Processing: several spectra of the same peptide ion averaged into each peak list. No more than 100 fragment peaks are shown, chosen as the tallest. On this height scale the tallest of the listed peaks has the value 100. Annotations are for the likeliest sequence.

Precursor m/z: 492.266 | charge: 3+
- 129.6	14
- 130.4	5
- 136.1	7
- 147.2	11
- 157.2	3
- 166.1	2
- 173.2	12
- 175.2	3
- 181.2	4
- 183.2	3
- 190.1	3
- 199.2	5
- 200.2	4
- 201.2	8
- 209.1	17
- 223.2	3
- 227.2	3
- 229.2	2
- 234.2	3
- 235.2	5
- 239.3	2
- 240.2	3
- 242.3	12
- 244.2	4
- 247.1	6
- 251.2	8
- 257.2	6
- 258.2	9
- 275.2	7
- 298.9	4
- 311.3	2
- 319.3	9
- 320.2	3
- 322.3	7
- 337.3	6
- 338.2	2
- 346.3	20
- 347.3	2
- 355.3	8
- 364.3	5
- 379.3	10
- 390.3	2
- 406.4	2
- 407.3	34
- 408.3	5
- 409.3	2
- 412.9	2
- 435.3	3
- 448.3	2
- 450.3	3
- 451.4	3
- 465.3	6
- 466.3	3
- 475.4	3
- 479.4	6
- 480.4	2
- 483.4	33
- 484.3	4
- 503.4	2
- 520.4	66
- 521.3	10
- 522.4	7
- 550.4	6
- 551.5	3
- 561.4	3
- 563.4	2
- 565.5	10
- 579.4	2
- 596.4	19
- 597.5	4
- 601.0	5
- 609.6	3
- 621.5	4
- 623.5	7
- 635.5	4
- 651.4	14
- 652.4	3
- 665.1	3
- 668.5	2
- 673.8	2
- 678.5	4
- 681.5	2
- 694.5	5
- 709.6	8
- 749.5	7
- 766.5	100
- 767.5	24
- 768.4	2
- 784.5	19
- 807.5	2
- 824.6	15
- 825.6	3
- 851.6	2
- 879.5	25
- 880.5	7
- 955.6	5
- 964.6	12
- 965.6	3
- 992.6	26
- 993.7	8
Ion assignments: 147.2 = y1 +K | 275.2 = y2 +Q | 346.3 = y3 +A | 483.4 = y4 +H | 242.3 = y4 2+ | 596.4 = y5 +L | 709.6 = y6 +L | 355.3 = y6 2+ | 824.6 = y7 +D | 955.6 = y8 +M | 319.3 = y8 3+ | 244.2 = b2 +RS | 407.3 = b3 +Y | 520.4 = b4 +L | 651.4 = b5 +M | 766.5 = b6 +D | 879.5 = b7 +L | 992.6 = b8 +L | 565.5 = b9 2+ +H | 258.2 = y2-NH3 | 465.3 = y4-H2O | 579.4 = y5-NH3 | 227.2 = b2-NH3 | 390.3 = b3-NH3 | 503.4 = b4-NH3 | 379.3 = a3 | 408.3 = b3 13C | 484.3 = y4 13C | 521.3 = b4 13C | 597.5 = y5 13C | 652.4 = b5 13C | 767.5 = b6 13C | 825.6 = y7 13C | 880.5 = b7 13C | 993.7 = b8 13C
Possible identities:
#1 RSYLMDLLHAQK (99%)
Mods: none
Molecular formula: C65H107N19O18S
Calculated monoisotopic mass: 1473.7762 Da
Order not fixed by the main ion series: R1-S2

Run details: Organism of origin: Zea mays. Spectra were acquired by HCD fragmentation. Fragment masses are of low resolution, good to about 0.5 m/z.